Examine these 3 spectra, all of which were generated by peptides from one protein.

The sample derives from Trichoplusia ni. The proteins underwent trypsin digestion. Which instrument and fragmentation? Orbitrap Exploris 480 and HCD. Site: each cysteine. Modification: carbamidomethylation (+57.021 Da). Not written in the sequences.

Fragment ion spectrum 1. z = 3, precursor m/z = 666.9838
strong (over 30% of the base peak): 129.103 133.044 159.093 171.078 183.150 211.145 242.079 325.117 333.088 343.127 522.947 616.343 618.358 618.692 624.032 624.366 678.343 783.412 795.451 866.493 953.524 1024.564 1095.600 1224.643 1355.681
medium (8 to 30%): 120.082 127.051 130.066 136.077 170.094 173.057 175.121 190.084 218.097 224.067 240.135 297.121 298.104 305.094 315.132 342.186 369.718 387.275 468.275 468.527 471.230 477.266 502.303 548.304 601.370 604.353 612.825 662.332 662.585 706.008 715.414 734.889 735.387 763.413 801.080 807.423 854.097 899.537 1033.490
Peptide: GDCTPLMEAASAGHVDIVR
Reliability: 99%
Runners-up: none
Peak identities: 133.044 [C(cam) immonium], 173.057 [b2], 175.121 [y1], 305.094 [a3], 333.088 [b3], 342.186 [internal-PLM], 369.718 [y6^2], 387.275 [y3], 471.230 [internal-PLME], 477.266 [y9^2], 502.303 [y4], 548.304 [y11^2], 601.370 [y5], 612.825 [y12^2], 678.343 [y13^2], 734.889 [y14^2], 735.387 [y14^2 M+1], 783.412 [y15^2], 795.451 [y7], 866.493 [y8], 953.524 [y9], 1024.564 [y10], 1095.600 [y11], 1224.643 [y12], 1355.681 [y13]

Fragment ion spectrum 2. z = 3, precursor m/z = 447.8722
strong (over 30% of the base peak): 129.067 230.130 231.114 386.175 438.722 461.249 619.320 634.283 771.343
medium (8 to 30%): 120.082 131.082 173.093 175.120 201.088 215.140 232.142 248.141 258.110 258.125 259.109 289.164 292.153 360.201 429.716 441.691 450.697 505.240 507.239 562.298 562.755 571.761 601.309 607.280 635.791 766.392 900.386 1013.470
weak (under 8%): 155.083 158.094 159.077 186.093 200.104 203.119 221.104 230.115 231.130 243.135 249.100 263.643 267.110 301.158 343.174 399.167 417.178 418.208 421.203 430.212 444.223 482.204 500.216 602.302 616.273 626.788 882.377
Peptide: AGAELEHESEGGR
Reliability: 99%
Runners-up: none
Peak identities: 129.067 [b2], 158.094 [y1-NH3], 175.120 [y1], 200.104 [b3], 232.142 [y2], 258.110 [internal-GAE], 289.164 [y3], 386.175 [y7^2], 418.208 [y4], 441.691 [y8-H2O^2], 450.697 [y8^2], 505.240 [y5], 507.239 [y9^2], 562.755 [y10-H2O^2], 571.761 [y10^2], 607.280 [y11^2], 616.273 [y6-H2O], 626.788 [y12-H2O^2], 634.283 [y6], 635.791 [y12^2], 771.343 [y7], 882.377 [y8-H2O], 900.386 [y8], 1013.470 [y9]

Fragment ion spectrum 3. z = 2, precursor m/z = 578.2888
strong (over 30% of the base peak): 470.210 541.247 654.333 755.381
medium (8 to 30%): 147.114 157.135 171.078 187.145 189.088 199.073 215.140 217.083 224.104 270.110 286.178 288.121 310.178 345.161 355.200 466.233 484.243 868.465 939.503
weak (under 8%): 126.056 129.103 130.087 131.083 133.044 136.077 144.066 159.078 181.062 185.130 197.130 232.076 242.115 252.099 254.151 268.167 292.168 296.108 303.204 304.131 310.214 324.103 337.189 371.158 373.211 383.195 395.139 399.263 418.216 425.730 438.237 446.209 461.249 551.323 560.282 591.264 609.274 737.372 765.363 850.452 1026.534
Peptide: ESALTLACYK
Reliability: 99%
Runners-up: none
Peak identities: 129.103 [y1-H2O], 130.087 [y1-NH3], 131.083 [internal-SA-CO], 133.044 [C(cam) immonium], 136.077 [Y immonium], 147.114 [y1], 157.135 [internal-AL-CO], 159.078 [internal-SA], 185.130 [internal-AL], 187.145 [internal-LT-CO], 189.088 [a2], 197.130 [internal-LT-H2O], 199.073 [b2-H2O], 215.140 [internal-LT], 217.083 [b2], 232.076 [internal-AC], 268.167 [internal-ALT-H2O], 270.110 [b3-H2O], 286.178 [internal-ALT], 288.121 [b3], 292.168 [y2-H2O], 296.108 [internal-CY-CO], 310.178 [y2], 324.103 [internal-CY], 345.161 [internal-LAC], 373.211 [internal-SALT], 383.195 [b4-H2O], 395.139 [internal-ACY], 399.263 [internal-ALTL], 425.730 [y7-H2O^2], 446.209 [internal-TLAC], 461.249 [y8-H2O^2], 470.210 [y3], 484.243 [b5-H2O], 541.247 [y4], 654.333 [y5], 737.372 [y6-H2O], 755.381 [y6], 850.452 [y7-H2O], 868.465 [y7], 939.503 [y8], 1026.534 [y9]

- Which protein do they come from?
  Ankyrin repeat domain-containing protein 17 isoform X1 (LOC113496677, A0A7E5VUF2).